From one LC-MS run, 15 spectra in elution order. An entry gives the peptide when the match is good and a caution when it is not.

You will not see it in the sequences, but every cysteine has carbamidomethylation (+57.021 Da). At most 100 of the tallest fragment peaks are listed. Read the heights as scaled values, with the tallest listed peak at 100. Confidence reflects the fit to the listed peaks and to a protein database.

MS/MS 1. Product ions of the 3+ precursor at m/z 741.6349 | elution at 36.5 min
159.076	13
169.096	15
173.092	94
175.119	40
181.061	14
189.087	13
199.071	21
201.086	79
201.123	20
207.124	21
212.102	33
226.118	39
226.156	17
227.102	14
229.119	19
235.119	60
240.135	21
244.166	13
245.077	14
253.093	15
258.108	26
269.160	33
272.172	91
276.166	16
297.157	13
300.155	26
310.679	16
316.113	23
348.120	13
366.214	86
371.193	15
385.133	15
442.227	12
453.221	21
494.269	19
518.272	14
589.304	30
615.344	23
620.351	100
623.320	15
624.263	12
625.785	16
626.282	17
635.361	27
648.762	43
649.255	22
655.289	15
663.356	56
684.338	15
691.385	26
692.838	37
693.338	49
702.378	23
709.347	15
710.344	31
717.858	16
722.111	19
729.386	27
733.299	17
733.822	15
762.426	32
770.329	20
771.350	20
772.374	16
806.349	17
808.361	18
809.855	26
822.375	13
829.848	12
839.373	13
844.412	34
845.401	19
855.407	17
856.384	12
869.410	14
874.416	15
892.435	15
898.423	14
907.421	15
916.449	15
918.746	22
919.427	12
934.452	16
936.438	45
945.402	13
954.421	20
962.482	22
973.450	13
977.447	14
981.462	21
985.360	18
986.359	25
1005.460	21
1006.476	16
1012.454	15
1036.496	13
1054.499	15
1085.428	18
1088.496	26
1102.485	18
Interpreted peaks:
  173.092 a2
  366.214 y3
  201.086 b2
  936.438 y9
  226.118 int GAP
  269.160 y2
  710.344 y7
  258.108 int EGA
  316.113 b3
  1005.460 y10-H3PO4
  494.269 y5
  1085.428 y10-H2O
  623.320 y6
  385.133 b4-H2O
Peptide candidates: {"AEDSYTSQHTS(+79.97)PESEGAPHL": 0.85}
Modified residues: phosphorylation on S11; Chemical formula: C89H132N25O40P; Explained intensity: 22%; Backbone bonds with an ion: 8 of 19; Organism: Mus musculus; Precursor neutral mass: 2221.883 Da

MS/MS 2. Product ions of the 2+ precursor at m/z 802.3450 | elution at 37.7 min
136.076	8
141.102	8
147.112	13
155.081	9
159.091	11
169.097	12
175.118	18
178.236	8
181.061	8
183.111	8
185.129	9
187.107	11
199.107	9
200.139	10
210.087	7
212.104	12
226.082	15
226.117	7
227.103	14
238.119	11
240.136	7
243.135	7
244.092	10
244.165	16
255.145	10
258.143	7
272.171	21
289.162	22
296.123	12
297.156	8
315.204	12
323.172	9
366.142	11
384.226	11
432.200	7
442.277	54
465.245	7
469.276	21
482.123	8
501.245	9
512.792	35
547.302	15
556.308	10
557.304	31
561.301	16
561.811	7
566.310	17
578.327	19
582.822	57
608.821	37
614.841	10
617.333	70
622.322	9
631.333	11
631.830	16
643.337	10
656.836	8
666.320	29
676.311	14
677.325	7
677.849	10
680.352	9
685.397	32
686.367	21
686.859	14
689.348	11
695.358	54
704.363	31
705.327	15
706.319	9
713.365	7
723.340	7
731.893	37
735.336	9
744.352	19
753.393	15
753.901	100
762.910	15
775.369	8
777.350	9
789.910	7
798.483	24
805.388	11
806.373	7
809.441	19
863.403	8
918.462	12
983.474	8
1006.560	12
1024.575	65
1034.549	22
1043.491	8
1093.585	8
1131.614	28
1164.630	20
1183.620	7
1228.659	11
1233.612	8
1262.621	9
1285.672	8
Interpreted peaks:
  1024.575 y9
  582.822 y11-H3PO4++
  442.277 y4
  512.792 y9++
  685.397 y6
  557.304 y5
  666.320 y12-H3PO4++
  798.483 y7
  272.171 y2
  1164.630 y11-H3PO4
  175.118 y1
  547.302 y10-H3PO4++
  1006.560 y9-H2O
  244.092 b3-H3PO4
  255.145 y2-NH3
  1262.621 y11
  482.123 b5-H3PO4
Peptide candidates: {"SSS(+79.97)AS(+79.97)PELKDGLPR": 0.85, "S(+79.97)SSAS(+79.97)PELKDGLPR": 0.10}
Modified residues: phosphorylation on S3 and phosphorylation on S5; Chemical formula: C60H104N18O29P2; Explained intensity: 27%; Backbone bonds with an ion: 8 of 13; Organism: Mus musculus; Precursor neutral mass: 1602.675 Da

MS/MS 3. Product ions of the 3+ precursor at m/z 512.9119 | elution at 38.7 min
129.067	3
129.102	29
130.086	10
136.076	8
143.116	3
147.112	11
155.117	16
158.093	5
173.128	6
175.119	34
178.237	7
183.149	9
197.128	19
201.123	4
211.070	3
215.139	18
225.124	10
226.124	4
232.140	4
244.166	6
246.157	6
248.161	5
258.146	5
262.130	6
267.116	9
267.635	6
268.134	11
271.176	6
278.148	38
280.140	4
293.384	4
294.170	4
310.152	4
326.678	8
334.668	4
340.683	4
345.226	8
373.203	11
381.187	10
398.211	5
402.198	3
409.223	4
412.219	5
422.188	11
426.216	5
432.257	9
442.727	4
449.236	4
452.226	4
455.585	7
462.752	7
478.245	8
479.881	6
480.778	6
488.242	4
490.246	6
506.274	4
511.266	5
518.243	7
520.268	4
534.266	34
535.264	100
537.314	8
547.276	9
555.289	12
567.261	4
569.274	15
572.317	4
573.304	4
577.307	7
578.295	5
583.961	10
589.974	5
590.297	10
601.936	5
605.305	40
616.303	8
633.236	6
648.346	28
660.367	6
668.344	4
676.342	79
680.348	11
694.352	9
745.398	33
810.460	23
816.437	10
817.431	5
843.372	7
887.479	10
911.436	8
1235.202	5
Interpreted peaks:
  535.264 y5-H3PO4
  676.342 b7-H2O
  605.305 b6-H2O
  534.266 b5-H2O
  175.119 y1
  745.398 y7-H3PO4
  648.346 y6-H3PO4
  215.139 a2
  268.134 y5-H3PO4++
  422.188 y7++
  373.203 y7-H3PO4++
  225.124 b2-H2O
  887.479 y9-H3PO4
  816.437 y8-H3PO4
  381.187 int ATHA
  694.352 b7
  136.076 imm Y
  478.245 y4-H3PO4
  843.372 y7
  246.157 y2
  633.236 y5
  267.635 b5-H2O++
  158.093 y1-NH3
  310.152 int ATH
  409.223 y3
  280.140 int HAA
Peptide candidates: {"ELATHAAPLGS(+79.97)YAR": 0.99}
Modified residues: phosphorylation on S11; Chemical formula: C64H102N19O23P; Explained intensity: 50%; Backbone bonds with an ion: 5 of 13; Organism: Mus musculus; Precursor neutral mass: 1535.714 Da

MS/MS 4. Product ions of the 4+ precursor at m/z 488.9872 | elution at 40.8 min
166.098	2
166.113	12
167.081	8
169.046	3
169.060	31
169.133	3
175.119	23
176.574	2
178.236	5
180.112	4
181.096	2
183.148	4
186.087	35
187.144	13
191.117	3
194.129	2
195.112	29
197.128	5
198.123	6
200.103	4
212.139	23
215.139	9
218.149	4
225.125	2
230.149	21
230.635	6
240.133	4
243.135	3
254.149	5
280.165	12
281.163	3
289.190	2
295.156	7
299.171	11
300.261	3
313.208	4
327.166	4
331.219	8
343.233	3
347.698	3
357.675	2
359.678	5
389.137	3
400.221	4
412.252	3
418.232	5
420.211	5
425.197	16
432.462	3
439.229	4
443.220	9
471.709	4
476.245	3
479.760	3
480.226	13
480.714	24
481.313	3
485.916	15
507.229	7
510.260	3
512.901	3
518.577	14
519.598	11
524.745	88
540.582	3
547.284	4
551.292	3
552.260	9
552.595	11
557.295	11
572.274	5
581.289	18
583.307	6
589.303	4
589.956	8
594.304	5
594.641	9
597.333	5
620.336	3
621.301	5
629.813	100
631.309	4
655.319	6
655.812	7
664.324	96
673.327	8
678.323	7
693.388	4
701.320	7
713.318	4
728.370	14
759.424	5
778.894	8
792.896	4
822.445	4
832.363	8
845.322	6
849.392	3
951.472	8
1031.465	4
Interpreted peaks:
  629.813 y10++
  664.324 y11-H3PO4++
  524.745 y8++
  186.087 b2
  169.060 b2-NH3
  480.714 y7-NH3++
  212.139 int TK-H2O
  175.119 y1
  230.149 int TK
  581.289 y9++
  425.197 y6++
  518.577 y12+++
  728.370 y12-H3PO4++
  187.144 int LT-CO
  166.113 y2++
  299.171 b3
  552.595 y13+++ M+1
  552.260 y13+++
  215.139 int LT
  331.219 y2
  589.956 y14+++
  778.894 y13-H3PO4++
  832.363 y6-NH3
  701.320 y5-NH3
  295.156 y4++
  230.635 y3++
  197.128 int LT-H2O
  572.274 y4-NH3
  420.211 y10+++
  597.333 b6-H3PO4
  621.301 y10-NH3++
  359.678 y5++
  713.318 y11++
  1031.465 y8-NH3
  589.303 y4
  313.208 y2-H2O
  400.221 b4
  200.103 int AQ
  849.392 y6
  281.163 b3-H2O
  347.698 b7-H3PO4++
  343.233 int LTK
Peptide candidates: {"GQLTKS(+79.97)PLAQMEEERR": 0.99}
Modified residues: phosphorylation on S6; Chemical formula: C77H134N25O30PS; Explained intensity: 68%; Backbone bonds with an ion: 13 of 15; Organism: Mus musculus; Precursor neutral mass: 1951.920 Da

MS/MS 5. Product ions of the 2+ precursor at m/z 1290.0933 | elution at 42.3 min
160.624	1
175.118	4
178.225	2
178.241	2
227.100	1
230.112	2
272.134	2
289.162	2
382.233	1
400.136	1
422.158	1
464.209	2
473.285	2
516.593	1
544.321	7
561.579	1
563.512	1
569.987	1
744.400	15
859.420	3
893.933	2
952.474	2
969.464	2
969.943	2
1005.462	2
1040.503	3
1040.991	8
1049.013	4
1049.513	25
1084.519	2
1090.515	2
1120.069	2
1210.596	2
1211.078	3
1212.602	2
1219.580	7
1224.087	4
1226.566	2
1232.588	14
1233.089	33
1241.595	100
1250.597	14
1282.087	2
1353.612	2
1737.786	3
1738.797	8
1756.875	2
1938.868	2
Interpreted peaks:
  744.400 y7
  544.321 y5
  175.118 y1
  1049.013 y18++
  1737.786 b15-H3PO4
  859.420 y8
  1040.503 y18-NH3++
  969.464 y9-H2O
  289.162 y2
  473.285 y4
  952.474 b9-H3PO4
  272.134 y2-NH3
  227.100 b2-H2O
Peptide candidates: {"(+42.01)-TTAS(+79.97)PSQVRQNYHQDAEAAINR": 0.60, "(+42.01)-TT(+79.97)ASPSQVRQNYHQDAEAAINR": 0.15, "(+42.01)-T(+79.97)TASPSQVRQNYHQDAEAAINR": 0.15}
Organism: Mus musculus; Precursor neutral mass: 2578.172 Da

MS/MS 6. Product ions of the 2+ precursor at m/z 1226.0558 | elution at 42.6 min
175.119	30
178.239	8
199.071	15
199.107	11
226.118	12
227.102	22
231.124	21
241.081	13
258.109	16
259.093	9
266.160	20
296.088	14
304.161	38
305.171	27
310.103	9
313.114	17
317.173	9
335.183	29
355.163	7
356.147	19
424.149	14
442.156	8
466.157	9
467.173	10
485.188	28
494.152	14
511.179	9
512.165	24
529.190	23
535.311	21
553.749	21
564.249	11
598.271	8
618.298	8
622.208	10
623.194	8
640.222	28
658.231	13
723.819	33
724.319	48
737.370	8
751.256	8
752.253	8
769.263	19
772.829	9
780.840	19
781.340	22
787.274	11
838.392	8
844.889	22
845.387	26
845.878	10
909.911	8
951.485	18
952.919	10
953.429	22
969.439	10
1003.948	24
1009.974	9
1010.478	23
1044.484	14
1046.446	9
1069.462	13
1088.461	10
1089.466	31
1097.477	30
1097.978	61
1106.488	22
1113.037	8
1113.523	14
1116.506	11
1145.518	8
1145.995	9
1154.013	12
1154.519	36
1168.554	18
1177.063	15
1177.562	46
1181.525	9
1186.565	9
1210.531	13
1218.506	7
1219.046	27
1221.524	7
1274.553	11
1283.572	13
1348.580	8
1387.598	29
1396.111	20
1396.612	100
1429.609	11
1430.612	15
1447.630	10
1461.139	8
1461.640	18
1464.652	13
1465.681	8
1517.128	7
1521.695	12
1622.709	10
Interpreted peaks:
  724.319 y14-NH3++
  335.183 b3-H3PO4
  953.429 b19-H3PO4++
  535.311 y5
  266.160 b2
  1177.063 parent-H3PO4++
  1044.484 y21-H3PO4++
  1464.652 y14
  1521.695 y15
  1116.506 y10
  952.919 y19-NH3++
  969.439 y9
  1447.630 y14-NH3
  1009.974 y20++
  1113.037 y22-H3PO4++
  618.298 b6-H3PO4
  909.911 b18-H3PO4++
  737.370 y7
Peptide candidates: {"KHS(+79.97)PGEITGPGGHFMTSDSSLTK": 0.99}
Modified residues: phosphorylation on S3; Chemical formula: C101H160N29O38PS; Explained intensity: 16%; Backbone bonds with an ion: 8 of 22; Organism: Mus musculus; Precursor neutral mass: 2450.097 Da

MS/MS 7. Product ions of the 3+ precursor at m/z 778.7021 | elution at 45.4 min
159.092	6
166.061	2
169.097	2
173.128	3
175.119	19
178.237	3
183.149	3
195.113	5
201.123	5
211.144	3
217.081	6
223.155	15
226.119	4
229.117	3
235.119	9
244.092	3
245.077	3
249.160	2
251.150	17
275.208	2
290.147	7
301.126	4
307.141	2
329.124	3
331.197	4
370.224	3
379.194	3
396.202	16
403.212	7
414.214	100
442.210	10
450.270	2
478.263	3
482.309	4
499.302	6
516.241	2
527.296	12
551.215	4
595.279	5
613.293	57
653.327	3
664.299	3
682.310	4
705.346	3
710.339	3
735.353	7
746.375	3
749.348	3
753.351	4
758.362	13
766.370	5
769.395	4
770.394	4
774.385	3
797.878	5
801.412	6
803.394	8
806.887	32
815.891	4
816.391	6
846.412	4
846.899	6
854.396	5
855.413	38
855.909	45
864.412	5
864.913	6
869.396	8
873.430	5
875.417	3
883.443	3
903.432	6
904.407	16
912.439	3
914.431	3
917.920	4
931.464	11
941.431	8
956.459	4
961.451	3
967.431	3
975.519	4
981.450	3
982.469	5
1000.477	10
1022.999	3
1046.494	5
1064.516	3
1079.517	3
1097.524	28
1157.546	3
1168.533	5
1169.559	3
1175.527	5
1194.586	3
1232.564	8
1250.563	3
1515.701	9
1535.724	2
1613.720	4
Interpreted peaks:
  414.214 b3
  613.293 y5
  855.909 y17-H3PO4++ M+1
  855.413 y17-H3PO4++
  806.887 y16-H3PO4++
  175.119 y1
  251.150 int HL
  396.202 b3-H2O
  904.407 y17++
  223.155 int HL-CO
  758.362 y15-H3PO4++
  527.296 b4
  1515.701 y15-H3PO4
  235.119 int PH
  1232.564 y12-H3PO4
  941.431 y9-H3PO4
  290.147 y2
  499.302 a4
  217.081 int ED-CO
  595.279 y5-H2O
  195.113 int PP
  854.396 y8-H3PO4
  1175.527 y11-H3PO4
  753.351 y7-H3PO4
  682.310 y6-H3PO4
  1613.720 y15
  245.077 int ED
  211.144 int LP
  478.263 int PPPSV
  183.149 int LP-CO
  249.160 a2
  516.241 y4
Peptide candidates: {"LYHLPPPSVGPHSTAS(+79.97)PPEDR": 0.99}
Modified residues: phosphorylation on S16; Chemical formula: C101H153N28O34P; Explained intensity: 61%; Backbone bonds with an ion: 7 of 20; Organism: Mus musculus; Precursor neutral mass: 2333.084 Da

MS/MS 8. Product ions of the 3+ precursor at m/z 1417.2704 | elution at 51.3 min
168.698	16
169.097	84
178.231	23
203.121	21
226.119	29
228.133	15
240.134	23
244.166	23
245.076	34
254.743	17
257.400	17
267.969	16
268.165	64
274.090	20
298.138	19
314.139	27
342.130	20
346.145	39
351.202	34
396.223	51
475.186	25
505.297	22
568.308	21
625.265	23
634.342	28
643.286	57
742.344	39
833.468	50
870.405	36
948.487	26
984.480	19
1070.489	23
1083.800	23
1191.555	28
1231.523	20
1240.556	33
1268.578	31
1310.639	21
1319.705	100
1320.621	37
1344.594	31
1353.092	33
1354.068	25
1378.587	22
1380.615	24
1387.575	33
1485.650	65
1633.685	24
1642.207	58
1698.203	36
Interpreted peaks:
  268.165 int PAV
  643.286 b6
  396.223 int PAVQ
  833.468 y8
  346.145 b3
  742.344 b7
  870.405 b8
  634.342 y6
  948.487 y9
  475.186 b4
  625.265 b6-H2O
  505.297 y5
  203.121 a2
  342.130 int DEP
  298.138 int EPA
Peptide candidates: {"VMDEPAVQPSEPVS(+79.97)PSCDYDTETDEAKEDDAKESLSAK": 0.30, "VMDEPAVQPS(+79.97)EPVSPSCDYDTETDEAKEDDAKESLSAK": 0.10, "VMDEPAVQPSEPVSPS(+79.97)CDYDTETDEAKEDDAKESLSAK": 0.10}
Precursor neutral mass: 4248.789 Da

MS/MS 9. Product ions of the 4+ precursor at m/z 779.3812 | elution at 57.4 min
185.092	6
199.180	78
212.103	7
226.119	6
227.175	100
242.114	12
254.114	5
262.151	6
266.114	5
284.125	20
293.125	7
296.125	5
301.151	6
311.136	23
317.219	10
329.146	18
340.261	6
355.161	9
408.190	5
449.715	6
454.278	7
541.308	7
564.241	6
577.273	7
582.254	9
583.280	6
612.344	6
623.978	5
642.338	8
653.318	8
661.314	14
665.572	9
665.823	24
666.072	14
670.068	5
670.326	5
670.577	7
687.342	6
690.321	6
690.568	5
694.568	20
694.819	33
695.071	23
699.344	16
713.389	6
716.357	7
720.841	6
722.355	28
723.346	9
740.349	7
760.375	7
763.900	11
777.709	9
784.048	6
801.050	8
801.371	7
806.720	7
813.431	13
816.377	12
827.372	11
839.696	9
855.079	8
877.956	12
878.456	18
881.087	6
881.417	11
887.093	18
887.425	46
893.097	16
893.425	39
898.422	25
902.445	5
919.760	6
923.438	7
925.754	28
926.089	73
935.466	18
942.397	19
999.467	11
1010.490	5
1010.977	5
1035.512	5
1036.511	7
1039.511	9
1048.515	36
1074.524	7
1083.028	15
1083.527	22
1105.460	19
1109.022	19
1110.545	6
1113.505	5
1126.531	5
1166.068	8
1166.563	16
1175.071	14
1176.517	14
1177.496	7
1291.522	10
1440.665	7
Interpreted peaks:
  227.175 b2
  199.180 a2
  926.089 y26+++ M+1
  1048.515 y19++
  694.819 y26++++ M+1
  925.754 y26+++
  695.071 y26++++ M+2
  1083.527 y20-H3PO4++ M+1
  694.568 y26++++
  329.146 int PGSS
  935.466 y17++
  878.456 y16++ M+1
  699.344 y19+++
  1083.028 y20-H3PO4++
  1175.071 y22-H3PO4++
  813.431 y15++
  877.956 y16++
  242.114 int PGS
  816.377 y22+++
  763.900 y14++
  317.219 y3
  1039.511 y19-H2O++
  642.338 y12++
  541.308 y5
  801.371 b22+++
  454.278 y4
  340.261 b3
  612.344 y6
  713.389 y7
  262.151 y5-H2O++
  1110.545 y11-NH3
  623.978 y17+++
  1126.531 y21-H3PO4++
Peptide candidates: {"LLLPGSSPSS(+79.97)PEDEVKDREGEVTASHGLK": 0.95}
Modified residues: phosphorylation on S10; Chemical formula: C129H213N36O51P; Explained intensity: 48%; Backbone bonds with an ion: 14 of 28; Organism: Mus musculus; Precursor neutral mass: 3113.496 Da
Apparently also in the isolation window: ALSDHHVYLEGTLLKPNMVTPGHACTQK (4+), giving b7 760.375, y8 898.422, b8 923.438, y9 999.467, y13 1440.665

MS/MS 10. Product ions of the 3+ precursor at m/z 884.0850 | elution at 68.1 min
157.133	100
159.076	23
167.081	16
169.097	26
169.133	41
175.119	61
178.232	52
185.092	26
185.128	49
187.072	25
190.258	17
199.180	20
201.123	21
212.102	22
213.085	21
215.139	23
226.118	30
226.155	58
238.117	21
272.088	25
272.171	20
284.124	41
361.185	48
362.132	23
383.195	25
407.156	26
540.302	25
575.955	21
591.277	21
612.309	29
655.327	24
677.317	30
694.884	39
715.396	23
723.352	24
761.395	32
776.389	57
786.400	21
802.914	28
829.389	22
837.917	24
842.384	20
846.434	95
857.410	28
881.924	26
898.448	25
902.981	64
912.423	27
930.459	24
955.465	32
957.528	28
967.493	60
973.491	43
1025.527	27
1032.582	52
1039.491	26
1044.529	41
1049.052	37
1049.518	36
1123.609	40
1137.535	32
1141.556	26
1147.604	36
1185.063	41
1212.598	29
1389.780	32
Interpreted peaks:
  157.133 a2
  846.434 y14++
  902.981 y15++
  175.119 y1
  967.493 y16++
  776.389 y6
  1032.582 y8
  185.128 b2
  694.884 y11++
  1147.604 y9
  677.317 y5
  802.914 y13++
  1141.556 y19-NH3++
  837.917 y14-NH3++
Peptide candidates: {"ALS(+79.97)DSYELSTDLQDKKVEMLER": 0.50, "ALSDS(+79.97)YELSTDLQDKKVEMLER": 0.40, "ALSDSY(+79.97)ELSTDLQDKKVEMLER": 0.05}
Organism: Mus musculus; Precursor neutral mass: 2649.233 Da

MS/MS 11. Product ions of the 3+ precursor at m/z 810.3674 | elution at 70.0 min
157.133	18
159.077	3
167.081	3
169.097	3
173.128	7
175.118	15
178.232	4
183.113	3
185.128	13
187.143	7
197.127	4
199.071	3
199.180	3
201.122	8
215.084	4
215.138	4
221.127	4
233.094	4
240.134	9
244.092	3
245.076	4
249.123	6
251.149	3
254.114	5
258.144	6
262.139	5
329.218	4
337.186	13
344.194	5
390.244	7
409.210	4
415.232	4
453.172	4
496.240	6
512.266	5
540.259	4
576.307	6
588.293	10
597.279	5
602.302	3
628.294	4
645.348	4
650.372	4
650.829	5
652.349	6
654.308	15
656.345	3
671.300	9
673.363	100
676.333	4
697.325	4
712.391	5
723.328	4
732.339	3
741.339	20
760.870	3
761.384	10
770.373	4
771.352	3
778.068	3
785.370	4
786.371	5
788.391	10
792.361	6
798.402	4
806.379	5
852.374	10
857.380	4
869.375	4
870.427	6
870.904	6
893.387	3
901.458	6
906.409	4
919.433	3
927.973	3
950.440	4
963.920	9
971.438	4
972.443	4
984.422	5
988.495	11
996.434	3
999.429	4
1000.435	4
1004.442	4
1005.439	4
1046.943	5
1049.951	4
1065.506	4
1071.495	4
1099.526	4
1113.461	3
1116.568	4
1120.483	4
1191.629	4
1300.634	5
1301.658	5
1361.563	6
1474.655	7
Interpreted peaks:
  673.363 y6
  157.133 a2
  175.118 y1
  337.186 y6++
  185.128 b2
  988.495 y9
  788.391 y7
  390.244 y3
  576.307 y5
  901.458 y8
  1300.634 y12
  650.829 y12++
  770.373 y7-H2O
  415.232 b4-H2O
  1099.526 y10-NH3
  628.294 int PSQSLD
  1116.568 y10
  771.352 y7-NH3
  893.387 y17-H3PO4++
  656.345 y6-NH3
  602.302 y11++
Peptide candidates: {"ALFTLEDGDS(+79.97)PSQSLDPGESKR": 0.90, "ALFT(+79.97)LEDGDSPSQSLDPGESKR": 0.05}
Modified residues: phosphorylation on S10; Chemical formula: C99H158N27O42P; Explained intensity: 38%; Backbone bonds with an ion: 11 of 21; Organism: Mus musculus; Precursor neutral mass: 2428.080 Da
Apparently also in the isolation window: MTVAHMWFDNQIHEADTTEDQSGTSFDK (4+), giving b2 233.094, y2 262.139, y3 409.210, y4 496.240, b5 540.259, y6 654.308, b6 671.300, y7 741.339, b7 857.380, y9 984.422, b8 1004.442, y10 1113.461, b11 1361.563, b12 1474.655

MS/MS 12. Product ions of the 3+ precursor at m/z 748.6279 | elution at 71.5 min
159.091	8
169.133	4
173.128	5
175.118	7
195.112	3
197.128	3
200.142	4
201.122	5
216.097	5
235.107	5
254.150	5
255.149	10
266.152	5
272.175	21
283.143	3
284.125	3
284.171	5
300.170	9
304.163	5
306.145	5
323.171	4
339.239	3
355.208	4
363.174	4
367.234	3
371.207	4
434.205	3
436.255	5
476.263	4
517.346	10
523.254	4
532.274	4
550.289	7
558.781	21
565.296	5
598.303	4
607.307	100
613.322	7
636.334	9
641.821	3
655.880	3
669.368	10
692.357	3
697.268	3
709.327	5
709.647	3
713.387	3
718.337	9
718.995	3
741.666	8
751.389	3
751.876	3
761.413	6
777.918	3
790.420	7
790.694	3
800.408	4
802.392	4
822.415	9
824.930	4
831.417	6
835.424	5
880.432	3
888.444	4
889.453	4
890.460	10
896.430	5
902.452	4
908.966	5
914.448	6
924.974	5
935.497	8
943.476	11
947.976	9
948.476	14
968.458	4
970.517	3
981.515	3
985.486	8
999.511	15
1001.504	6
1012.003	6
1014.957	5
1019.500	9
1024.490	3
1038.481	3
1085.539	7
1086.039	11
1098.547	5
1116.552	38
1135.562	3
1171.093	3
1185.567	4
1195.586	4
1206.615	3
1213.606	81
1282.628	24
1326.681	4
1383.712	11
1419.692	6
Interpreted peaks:
  1116.552 y10
  558.781 y10++
  1098.547 y10-H2O
  284.171 y2
  371.207 y3
  889.453 y8
  802.392 y15-H3PO4++
Peptide candidates: {"S(+79.97)CTNES(+79.97)AAFVQAMMKGSHK": 0.70, "S(+79.97)CTNESAAFVQAMMKGS(+79.97)HK": 0.10, "S(+79.97)CT(+79.97)NESAAFVQAMMKGSHK": 0.10}
Organism: Mus musculus; Precursor neutral mass: 2242.862 Da
Apparently also in the isolation window: LSSQYAAVFGAPGHALHPGEPALGEVEER (4+), giving y1 175.118, b2 201.122, y2 304.163, y4 532.274, y6 718.337, y7 831.417, y8 902.452, y9 999.511, y11 1185.567, y12 1282.628, y13 1419.692

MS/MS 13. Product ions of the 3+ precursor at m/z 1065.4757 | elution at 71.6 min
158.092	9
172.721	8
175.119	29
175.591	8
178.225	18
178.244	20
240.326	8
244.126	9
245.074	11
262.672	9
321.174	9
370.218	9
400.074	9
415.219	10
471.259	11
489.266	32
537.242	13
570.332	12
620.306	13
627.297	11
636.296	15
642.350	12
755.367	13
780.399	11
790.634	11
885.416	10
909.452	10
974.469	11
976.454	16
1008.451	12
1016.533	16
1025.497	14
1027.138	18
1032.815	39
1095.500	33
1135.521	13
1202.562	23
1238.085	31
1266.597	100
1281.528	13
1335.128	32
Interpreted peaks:
  1266.597 y23++
  1032.815 parent-H3PO4+++
  1095.500 y19++
  1335.128 y24++
  1238.085 y22++
  175.119 y1
  1202.562 y21++
  636.296 y5
  1281.528 y10
  158.092 y1-NH3
Peptide candidates: {"S(+79.97)SEAAHGATLPTRGPELSAQEQMEGMLCR": 0.65, "SS(+79.97)EAAHGATLPTRGPELSAQEQMEGMLCR": 0.25}
Organism: Mus musculus; Precursor neutral mass: 3193.405 Da

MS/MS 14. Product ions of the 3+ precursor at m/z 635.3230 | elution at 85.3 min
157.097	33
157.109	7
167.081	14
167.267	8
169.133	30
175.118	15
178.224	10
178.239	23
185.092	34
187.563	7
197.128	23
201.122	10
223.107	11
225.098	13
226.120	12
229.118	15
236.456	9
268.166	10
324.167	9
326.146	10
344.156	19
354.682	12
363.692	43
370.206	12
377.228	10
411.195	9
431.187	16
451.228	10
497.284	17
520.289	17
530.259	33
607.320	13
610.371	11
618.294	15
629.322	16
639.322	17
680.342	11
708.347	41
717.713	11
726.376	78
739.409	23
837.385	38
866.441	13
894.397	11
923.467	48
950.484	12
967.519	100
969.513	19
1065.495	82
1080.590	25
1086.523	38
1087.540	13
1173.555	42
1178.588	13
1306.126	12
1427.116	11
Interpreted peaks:
  967.519 b9-H3PO4
  1065.495 b9
  726.376 y7
  363.692 y7++
  708.347 b6
  837.385 b7
  530.259 y5
  169.133 int PV-CO
  1080.590 b10-H3PO4
  197.128 int PV
  739.409 b7-H3PO4
  344.156 y3
  520.289 int PVVSH
  497.284 b5-H3PO4
  431.187 y4
  629.322 y6
  229.118 int ID
  607.320 int PVVSHS
  225.098 int SH
  1178.588 b10
  354.682 b6++
  370.206 b7-H3PO4++
  950.484 b8
  610.371 b6-H3PO4
  201.122 int ID-CO
  326.146 y3-H2O
  324.167 int VSH
Peptide candidates: {"SRLS(+79.97)AIEIDIPVVSHST": 0.65, "S(+79.97)RLSAIEIDIPVVSHST": 0.30}
Organism: Mus musculus; Precursor neutral mass: 1902.947 Da

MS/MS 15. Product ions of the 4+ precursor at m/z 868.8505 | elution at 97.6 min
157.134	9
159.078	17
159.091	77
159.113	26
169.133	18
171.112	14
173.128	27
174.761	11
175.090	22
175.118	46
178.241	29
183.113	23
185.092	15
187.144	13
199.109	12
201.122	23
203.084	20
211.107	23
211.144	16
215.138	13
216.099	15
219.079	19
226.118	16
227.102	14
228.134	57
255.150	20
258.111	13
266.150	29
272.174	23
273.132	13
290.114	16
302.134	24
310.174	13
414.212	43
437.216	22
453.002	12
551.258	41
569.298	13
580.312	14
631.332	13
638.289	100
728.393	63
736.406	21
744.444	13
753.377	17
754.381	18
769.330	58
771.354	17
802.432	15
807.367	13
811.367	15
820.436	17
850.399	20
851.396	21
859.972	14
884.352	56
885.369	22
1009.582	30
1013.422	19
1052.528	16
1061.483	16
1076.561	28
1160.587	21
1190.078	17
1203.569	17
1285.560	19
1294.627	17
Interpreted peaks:
  638.289 y5
  159.091 imm W
  769.330 y6
  228.134 b2
  884.352 y7
  175.118 y1
  414.212 b3
  551.258 y4
  211.107 b2-NH3
  437.216 y3
Peptide candidates: {"LNWLS(+79.97)VDFNNWKDWEDDSDEDMSNFDR": 0.45, "LNWLSVDFNNWKDWEDDS(+79.97)DEDMSNFDR": 0.45}
Organism: Mus musculus; Precursor neutral mass: 3471.373 Da

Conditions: Taxonomy: Mus musculus. Sample details: strain: C57; material: sensorimotor cortex homogenate; treatment: alpha-synuclein preformed fibrils; time: 3 months post-injection; extract: phosphopeptide enrichment (PolyMAC). Proteolysis was carried out with trypsin. Fragmentation: HCD; instrument: Orbitrap Fusion Lumos.